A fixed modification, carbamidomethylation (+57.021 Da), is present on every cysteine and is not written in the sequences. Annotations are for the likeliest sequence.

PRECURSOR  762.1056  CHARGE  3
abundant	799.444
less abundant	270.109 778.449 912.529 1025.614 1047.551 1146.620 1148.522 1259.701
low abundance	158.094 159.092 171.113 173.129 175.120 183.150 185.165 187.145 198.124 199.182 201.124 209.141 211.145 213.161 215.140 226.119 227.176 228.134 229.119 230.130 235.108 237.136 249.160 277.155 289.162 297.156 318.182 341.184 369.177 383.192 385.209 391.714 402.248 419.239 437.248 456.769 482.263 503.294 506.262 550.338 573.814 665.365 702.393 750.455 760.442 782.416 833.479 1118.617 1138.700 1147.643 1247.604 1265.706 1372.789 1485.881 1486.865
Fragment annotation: 175.12 y1; 289.16 y3; 402.25 y4; 503.29 y5; 702.39 y7; 799.44 y8; 912.53 y9; 456.77 y9^2; 1025.61 y10; 1138.70 y11; 237.14 b2; 437.25 b4; 550.34 b5; 665.37 b6; 778.45 b7; 1047.55 b10; 1146.62 b11; 573.81 b11^2; 1259.70 b12; 1372.79 b13; 1485.88 b14; 158.09 y1-NH3; 782.42 y8-NH3; 391.71 y8-NH3^2; 419.24 b4-H2O; 760.44 b7-H2O; 209.14 a2; 750.46 a7; 171.11 internal-LG; 173.13 internal-SI-CO; 183.15 internal-LP-CO; 185.17 internal-VL-CO; 187.15 internal-TL-CO; 198.12 internal-PQ-CO; 199.18 internal-IL-CO; 201.12 internal-SI; 211.15 internal-LP; 213.16 internal-VL; 215.14 internal-TL; 226.12 internal-PQ; 227.18 internal-IL; 228.13 internal-LGG; 229.12 internal-LD; 270.11 internal-PGD; 297.16 internal-PQA; 369.18 internal-PGDV; 383.19 internal-DLPG; 385.21 internal-GDVL; 482.26 internal-PGDVL
Candidate sequences:
  HVSILDLPGDVLIIPQATLGGR, 99%
PTMs: none | Error: -0.0 ppm | Explained intensity: 87% | Bond coverage: 15 of 21 | Protein: D-aminoacyl-tRNA deacylase 2 (Dtd2, Q8BHA3) | Order taken from the database: H1-V2, S3-I4, P8-D10, Q16-A17

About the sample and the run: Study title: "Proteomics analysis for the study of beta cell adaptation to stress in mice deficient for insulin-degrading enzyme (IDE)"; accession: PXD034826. The biological source of the sample is Mus musculus. Experimental condition: strain: NOD; material: pancreatic islets. The enzyme used for digestion was trypsin. The mass spectrometer was timsTOF. Note that fragments of known charge are reported as if singly charged.